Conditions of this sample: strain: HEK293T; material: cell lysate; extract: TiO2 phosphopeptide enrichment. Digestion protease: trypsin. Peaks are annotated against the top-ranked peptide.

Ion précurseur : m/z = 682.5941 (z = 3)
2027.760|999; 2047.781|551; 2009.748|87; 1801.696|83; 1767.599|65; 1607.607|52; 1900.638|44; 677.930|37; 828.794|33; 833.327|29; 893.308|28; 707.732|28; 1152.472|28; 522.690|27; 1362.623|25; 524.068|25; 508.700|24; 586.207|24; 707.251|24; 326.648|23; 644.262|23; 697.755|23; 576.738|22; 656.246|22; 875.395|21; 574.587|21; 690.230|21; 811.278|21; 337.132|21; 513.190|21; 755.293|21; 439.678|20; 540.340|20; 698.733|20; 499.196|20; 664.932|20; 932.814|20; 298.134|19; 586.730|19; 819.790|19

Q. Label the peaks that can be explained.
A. 1801.696 is y13, 1767.599 is b13-H2O, 1607.607 is y11, 828.794 is b12²⁺, 893.308 is b13²⁺, 707.732 is b10²⁺, 586.207 is b9²⁺, 326.648 is b6²⁺, 697.755 is y9²⁺, 698.733 is b10-H2O²⁺, 298.134 is b5²⁺, 819.790 is b12-H2O²⁺

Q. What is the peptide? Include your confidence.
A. EDHGRGY(+79.97)FEY(+79.97)IEENK
Probability: 99%

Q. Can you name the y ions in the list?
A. y9, y11 and y13.

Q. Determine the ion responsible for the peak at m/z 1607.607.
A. m/z 1607.607: y11, the last 11 residues (RGYFEYIEENK), charge 1+.

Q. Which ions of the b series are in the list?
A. b5, b6, b9, b10, b12 and b13.